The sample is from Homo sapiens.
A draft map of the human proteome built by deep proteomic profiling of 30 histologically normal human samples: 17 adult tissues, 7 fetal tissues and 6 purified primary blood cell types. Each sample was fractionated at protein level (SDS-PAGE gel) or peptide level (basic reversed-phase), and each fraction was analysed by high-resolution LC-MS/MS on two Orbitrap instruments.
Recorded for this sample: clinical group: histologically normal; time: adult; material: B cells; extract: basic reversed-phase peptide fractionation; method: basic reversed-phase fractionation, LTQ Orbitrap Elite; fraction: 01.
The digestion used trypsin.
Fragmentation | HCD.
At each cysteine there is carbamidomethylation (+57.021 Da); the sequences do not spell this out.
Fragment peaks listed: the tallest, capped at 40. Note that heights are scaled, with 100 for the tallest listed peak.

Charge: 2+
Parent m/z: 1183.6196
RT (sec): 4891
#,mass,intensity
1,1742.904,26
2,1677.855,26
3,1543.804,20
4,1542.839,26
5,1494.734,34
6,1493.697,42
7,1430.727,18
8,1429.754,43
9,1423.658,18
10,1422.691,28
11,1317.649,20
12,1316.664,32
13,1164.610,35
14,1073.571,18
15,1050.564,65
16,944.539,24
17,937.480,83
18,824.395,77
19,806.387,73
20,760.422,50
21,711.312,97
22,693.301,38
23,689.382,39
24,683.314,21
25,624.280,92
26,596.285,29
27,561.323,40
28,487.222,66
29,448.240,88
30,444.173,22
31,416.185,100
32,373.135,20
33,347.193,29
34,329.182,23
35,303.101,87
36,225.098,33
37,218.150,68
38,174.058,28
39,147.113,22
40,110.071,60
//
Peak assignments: 110.071 = H immonium | 147.113 = y1 | 174.058 = b1 | 218.150 = y2 | 225.098 = int HS | 303.101 = b2 | 329.182 = y3-H2O | 347.193 = y3 | 373.135 = int NEE | 416.185 = b3 | 444.173 = int NEEA | 448.240 = y4 | 487.222 = b4 | 561.323 = y5 | 596.285 = a5 | 624.280 = b5 | 683.314 = a6 | 689.382 = y6 | 693.301 = b6-H2O | 711.312 = b6 | 760.422 = y7 | 806.387 = b7-H2O | 824.395 = b7 | 937.480 = b8 | 944.539 = y9 | 1050.564 = b9 | 1164.610 = b10 | 1316.664 = y12 | 1422.691 = b12 | 1429.754 = y13 | 1542.839 = y14 | 1677.855 = b15
Ranking: {"[Acetyl]-MELAHSLLLNEEALAQITEAK": "near certain"}
Calculated mass: 2365.2199 Da
Backbone bonds with an ion: 18 of 20
Protein's organism: Homo sapiens
Precursor neutral mass: 2365.225 Da
Order taken from the database: A13-L14